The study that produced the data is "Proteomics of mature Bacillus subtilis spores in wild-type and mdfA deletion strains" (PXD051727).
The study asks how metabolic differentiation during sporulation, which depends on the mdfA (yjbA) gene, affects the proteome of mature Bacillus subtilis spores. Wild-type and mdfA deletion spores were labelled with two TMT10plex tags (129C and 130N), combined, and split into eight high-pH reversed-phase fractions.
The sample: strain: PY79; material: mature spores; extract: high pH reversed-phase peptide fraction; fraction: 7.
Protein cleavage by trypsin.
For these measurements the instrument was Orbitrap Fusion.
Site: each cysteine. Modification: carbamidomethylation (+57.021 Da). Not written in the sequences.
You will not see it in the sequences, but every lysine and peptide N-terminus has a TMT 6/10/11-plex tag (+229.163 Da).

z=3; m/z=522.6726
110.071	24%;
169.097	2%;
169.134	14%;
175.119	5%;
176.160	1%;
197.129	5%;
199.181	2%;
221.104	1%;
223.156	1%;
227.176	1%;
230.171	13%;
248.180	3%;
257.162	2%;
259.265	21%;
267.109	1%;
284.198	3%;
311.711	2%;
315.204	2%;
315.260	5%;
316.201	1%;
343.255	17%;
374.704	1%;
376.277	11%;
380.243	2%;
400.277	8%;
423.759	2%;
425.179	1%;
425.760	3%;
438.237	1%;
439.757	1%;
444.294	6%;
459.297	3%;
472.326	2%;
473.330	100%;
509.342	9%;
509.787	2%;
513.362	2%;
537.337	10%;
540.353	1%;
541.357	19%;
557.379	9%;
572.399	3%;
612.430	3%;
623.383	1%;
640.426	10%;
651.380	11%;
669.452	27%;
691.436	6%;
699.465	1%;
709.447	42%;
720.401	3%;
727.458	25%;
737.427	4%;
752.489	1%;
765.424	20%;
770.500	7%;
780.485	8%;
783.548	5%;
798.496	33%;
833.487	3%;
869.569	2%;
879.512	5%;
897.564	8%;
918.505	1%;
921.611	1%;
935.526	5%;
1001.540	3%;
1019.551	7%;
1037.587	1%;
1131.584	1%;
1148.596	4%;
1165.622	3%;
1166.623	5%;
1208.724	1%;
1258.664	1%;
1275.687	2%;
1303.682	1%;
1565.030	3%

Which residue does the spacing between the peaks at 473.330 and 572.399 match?
Gap of 99.069 observed, consistent with residue mass 99.068 for valine (V).

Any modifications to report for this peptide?
No.

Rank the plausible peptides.
LPTVSAVPVPK
Estimated confidence: almost certain

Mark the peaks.
169.134 internal-VP-CO | 197.129 internal-VP | 230.171 whole tag | 315.260 a1 | 343.255 b1 | 376.277 y1 | 473.330 y2 | 513.362 a3 | 541.357 b3 | 572.399 y3 | 612.430 a4 | 640.426 b4 | 669.452 y4 | 699.465 a5 | 709.447 b5-H2O | 727.458 b5 | 770.500 a6 | 780.485 b6-H2O | 798.496 b6 | 869.569 a7 | 897.564 b7
Another precursor seems to contribute: LGHNNIGTEHILLGLVR (4+, m/z 522.06): 175.119 y1 | 400.277 b2 | 444.294 y4 | 537.337 b3 | 557.379 y5 | 651.380 b4 | 765.424 b5 | 783.548 y7 | 935.526 b7 | 1165.622 b9